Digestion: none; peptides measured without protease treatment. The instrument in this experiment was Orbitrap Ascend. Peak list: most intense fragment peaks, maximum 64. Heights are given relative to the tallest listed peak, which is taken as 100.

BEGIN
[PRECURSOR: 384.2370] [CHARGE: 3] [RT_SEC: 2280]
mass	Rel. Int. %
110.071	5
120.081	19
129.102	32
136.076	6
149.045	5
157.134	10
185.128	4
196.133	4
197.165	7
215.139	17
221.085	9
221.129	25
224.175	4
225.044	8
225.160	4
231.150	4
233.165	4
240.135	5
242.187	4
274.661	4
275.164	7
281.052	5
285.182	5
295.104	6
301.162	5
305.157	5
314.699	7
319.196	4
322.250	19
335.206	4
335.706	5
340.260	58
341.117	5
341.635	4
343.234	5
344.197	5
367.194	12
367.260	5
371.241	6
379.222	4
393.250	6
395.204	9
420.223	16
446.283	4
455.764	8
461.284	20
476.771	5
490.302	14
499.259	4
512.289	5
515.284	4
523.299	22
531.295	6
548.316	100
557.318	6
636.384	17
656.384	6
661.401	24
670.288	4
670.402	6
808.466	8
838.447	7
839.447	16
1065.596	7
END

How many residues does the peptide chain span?
10 residues in total.

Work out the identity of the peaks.
461.284 = y4 | 548.316 = y5 | 274.661 = y5²⁺ | 661.401 = y6 | 808.466 = y7 | 242.187 = b2 | 343.234 = b3 | 490.302 = b4 | 129.102 = y1-H2O | 224.175 = b2-H2O | 225.160 = b2-NH3 | 301.162 = int SGR | 120.081 = Imm-F

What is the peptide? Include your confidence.
KLTFISGRTK
Probability: 99%
Competing matches: nothing close
Probably co-isolated: KALSDLGRYK, 3+, precursor 384.22. Ions: 515.284 = b5 | 523.299 = y4 | 636.384 = y5 | 838.447 = y7